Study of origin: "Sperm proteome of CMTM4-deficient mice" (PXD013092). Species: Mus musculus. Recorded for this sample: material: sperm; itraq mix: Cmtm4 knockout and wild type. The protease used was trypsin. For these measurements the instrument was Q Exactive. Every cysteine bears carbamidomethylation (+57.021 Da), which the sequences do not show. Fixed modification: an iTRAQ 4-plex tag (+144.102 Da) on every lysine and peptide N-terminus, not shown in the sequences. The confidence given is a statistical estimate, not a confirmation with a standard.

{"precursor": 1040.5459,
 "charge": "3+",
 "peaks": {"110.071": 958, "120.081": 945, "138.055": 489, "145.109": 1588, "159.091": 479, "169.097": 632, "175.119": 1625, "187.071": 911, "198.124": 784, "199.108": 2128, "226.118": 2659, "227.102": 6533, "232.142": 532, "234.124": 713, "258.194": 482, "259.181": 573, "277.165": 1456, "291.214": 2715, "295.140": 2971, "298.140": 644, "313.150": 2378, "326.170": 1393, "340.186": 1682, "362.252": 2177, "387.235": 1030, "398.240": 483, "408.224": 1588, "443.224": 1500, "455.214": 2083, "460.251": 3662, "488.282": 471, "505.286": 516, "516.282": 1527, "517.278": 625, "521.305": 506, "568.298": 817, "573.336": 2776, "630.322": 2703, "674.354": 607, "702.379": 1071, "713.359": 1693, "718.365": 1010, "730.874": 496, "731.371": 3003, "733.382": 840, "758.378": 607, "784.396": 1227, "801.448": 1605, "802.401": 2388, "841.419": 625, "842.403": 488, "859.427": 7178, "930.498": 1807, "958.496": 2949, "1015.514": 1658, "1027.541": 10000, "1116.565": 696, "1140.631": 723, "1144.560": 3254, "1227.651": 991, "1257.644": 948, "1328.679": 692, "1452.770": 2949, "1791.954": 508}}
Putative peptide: LEENTAGVGEIAPELPQSIPEVEIPTSR
ID confidence: 99%
Modifications: only the fixed ones | Molecular formula: C133[13C]3H223N34[15N]O48 | Calculated mass: 3118.6156 Da | Precursor error: +0.1 ppm | Matched intensity: 83% | Bond coverage: 22 of 27
What each peak is:
| m/z | ion |
|---|---|
| 175.119 | y1 |
| 460.251 | y4 |
| 573.336 | y5 |
| 702.379 | y6 |
| 801.448 | y7 |
| 930.498 | y8 |
| 1027.541 | y9 |
| 1140.631 | y10 |
| 1227.651 | y11 |
| 1452.770 | y13 |
| 1791.954 | y16 |
| 258.194 | b1 |
| 387.235 | b2 |
| 516.282 | b3 |
| 630.322 | b4 |
| 731.371 | b5 |
| 802.401 | b6 |
| 859.427 | b7 |
| 958.496 | b8 |
| 1015.514 | b9 |
| 1144.560 | b10 |
| 1257.644 | b11 |
| 1328.679 | b12 |
| 443.224 | y4-NH3 |
| 713.359 | b5-H2O |
| 784.396 | b6-H2O |
| 841.419 | b7-H2O |
| 842.403 | b7-NH3 |
| 488.282 | a3 |
| 1116.565 | a10 |
| 169.097 | int(AP) |
| 187.071 | int(GE) |
| 198.124 | int(PQ-CO) |
| 199.108 | int(PT) |
| 226.118 | int(PQ) |
| 227.102 | int(PE) |
| 295.140 | int(PQS-H2O) |
| 298.140 | int(APE) |
| 313.150 | int(PQS) |
| 326.170 | int(PEV) |
| 340.186 | int(PEL) |
| 455.214 | int(PEVE) |
| 568.298 | int(PEVEI) |
| 145.109 | whole tag |